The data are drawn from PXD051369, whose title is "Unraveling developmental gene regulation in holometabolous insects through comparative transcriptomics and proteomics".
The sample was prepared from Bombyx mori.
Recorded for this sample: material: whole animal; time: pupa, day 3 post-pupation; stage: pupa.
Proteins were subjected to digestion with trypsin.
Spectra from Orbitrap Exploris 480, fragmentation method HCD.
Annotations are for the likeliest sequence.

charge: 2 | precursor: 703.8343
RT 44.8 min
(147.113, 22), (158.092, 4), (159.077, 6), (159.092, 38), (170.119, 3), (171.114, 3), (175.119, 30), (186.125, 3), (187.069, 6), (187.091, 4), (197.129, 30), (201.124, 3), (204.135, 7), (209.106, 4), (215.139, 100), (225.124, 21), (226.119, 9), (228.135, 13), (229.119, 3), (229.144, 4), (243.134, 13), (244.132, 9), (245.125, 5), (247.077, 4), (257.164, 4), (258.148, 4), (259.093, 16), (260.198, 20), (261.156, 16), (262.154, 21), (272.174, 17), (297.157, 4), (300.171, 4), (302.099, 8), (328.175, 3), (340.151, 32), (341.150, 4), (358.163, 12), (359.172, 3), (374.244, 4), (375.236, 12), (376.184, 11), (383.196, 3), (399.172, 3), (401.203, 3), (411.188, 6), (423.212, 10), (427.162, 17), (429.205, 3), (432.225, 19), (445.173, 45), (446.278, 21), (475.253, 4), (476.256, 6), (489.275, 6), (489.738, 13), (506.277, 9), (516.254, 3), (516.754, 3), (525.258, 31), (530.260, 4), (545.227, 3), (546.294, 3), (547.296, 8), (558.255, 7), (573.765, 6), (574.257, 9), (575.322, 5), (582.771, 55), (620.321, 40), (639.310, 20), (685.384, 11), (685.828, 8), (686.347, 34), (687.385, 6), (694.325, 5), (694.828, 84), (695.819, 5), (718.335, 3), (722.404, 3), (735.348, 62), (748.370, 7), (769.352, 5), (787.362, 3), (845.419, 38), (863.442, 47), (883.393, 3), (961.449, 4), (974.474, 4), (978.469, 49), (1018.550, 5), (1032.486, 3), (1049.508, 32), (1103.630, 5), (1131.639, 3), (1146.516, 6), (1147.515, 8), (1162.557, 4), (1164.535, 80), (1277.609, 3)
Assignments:
y1 +R	175.12
y2 +S	262.15
y3 +L	375.24
y4 +M	506.28
y5 +N	620.32
y6 +D	735.35
y7 +K	863.44
y7^2	432.23
y8 +D	978.47
y8^2	489.74
y9 +A	1049.51
y9^2	525.26
y10 +D	1164.54
y10^2	582.77
y11 +I	1277.61
y11^2	639.31
b2 +EI	243.13
b3 +D	358.16
y1-NH3	158.09
y2-NH3	245.13
y6-H2O^2	359.17
y8-NH3	961.45
y9-NH3	1032.49
y9-H2O^2	516.25
y10-H2O	1146.52
y10-NH3	1147.52
y10-H2O^2	573.77
y10-NH3^2	574.26
b2-H2O	225.12
b3-H2O	340.15
b4-H2O	411.19
a2	215.14
precursor-H2O^2	694.83
internal LS	201.12
internal ID	229.12
internal DK	244.13
internal DAD	302.10
y9-H2O^2+i	516.75
Putative IDs:
  EIDADKDNMLSR (99%)
Mods: none
Calculated mass: 1405.6507 Da
Mass error: +2.3 ppm
Share of listed intensity explained: 60%
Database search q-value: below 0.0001
Neutral mass: 1405.654 Da
Residues whose order the peaks leave open: none